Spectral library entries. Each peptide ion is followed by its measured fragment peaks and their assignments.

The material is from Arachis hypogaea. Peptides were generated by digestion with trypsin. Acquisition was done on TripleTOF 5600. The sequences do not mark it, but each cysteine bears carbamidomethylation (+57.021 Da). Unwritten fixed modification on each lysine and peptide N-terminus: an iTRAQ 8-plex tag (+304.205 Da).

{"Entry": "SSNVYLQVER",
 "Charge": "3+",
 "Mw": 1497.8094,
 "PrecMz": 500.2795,
 "peaks": [[110.070,81],[136.074,100,"immonium Y"],[138.035,12],[139.088,13],[141.092,19],[143.100,38],[145.099,16],[145.107,18],[147.108,30],[158.091,38,"y1-NH3"],[159.074,19],[159.102,23],[160.089,12],[161.110,16],[163.109,21],[175.117,69,"y1"],[189.092,12],[201.181,80],[203.185,29],[219.193,52],[221.194,22],[242.150,19],[245.126,13],[249.162,12],[288.202,36],[305.209,41],[305.211,62,"intact tag"],[345.250,12],[362.232,19],[369.259,13],[374.228,20],[375.238,18],[392.238,12,"b1"],[403.227,13,"y3"],[404.229,17,"y6++"],[404.277,42],[418.297,31],[440.276,15],[451.311,43],[451.327,25],[461.262,15,"b2-H2O"],[461.303,16],[468.280,16],[475.263,38],[479.268,14,"b2"],[517.361,14],[522.349,12],[525.296,65],[531.290,21,"y4"],[534.326,15],[575.307,18,"b3-H2O"],[593.317,86,"b3"],[593.337,38],[603.316,20],[604.383,14],[610.397,17],[638.379,33],[644.374,48,"y5"],[644.401,14],[664.388,18,"a4"],[677.398,21],[692.379,32,"b4"],[807.450,52,"y6"],[824.481,12]]}
Certainty: 0.99

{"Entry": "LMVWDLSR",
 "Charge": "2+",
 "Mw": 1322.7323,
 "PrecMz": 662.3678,
 "peaks": [[130.061,2],[141.092,2],[143.099,4],[145.098,4],[147.105,3],[158.089,2,"y1-NH3"],[159.087,4],[159.101,2],[175.115,7],[201.178,12],[203.180,2],[219.189,5],[245.124,4,"y2-NH3"],[302.115,3],[305.207,5],[358.202,2,"y3-NH3"],[375.234,21,"y3"],[390.310,2],[405.246,3],[418.296,13,"b1"],[447.279,2],[451.304,5],[451.326,4],[518.329,3],[521.338,2,"a2"],[522.349,4],[522.367,2],[549.328,6,"b2"],[549.350,2],[589.362,2],[621.419,3],[646.375,3],[646.390,4],[648.405,5,"b3"],[676.339,8,"y5"],[717.416,8],[717.442,4],[775.411,5,"y6"],[816.496,3],[832.474,2],[834.472,2,"b4"],[887.524,4],[887.554,3],[906.412,3],[906.459,14,"y7"],[907.441,2],[949.481,5],[949.508,8,"b5"],[949.543,5],[1019.517,15],[1019.546,22],[1019.573,3],[1019.604,3],[1020.595,3],[1062.611,2,"b6"],[1103.567,2],[1105.550,3],[1105.581,5],[1177.640,3],[1179.646,3],[1179.714,2],[1181.650,3],[1181.676,3],[1323.743,100,"p"]]}
Certainty: 0.99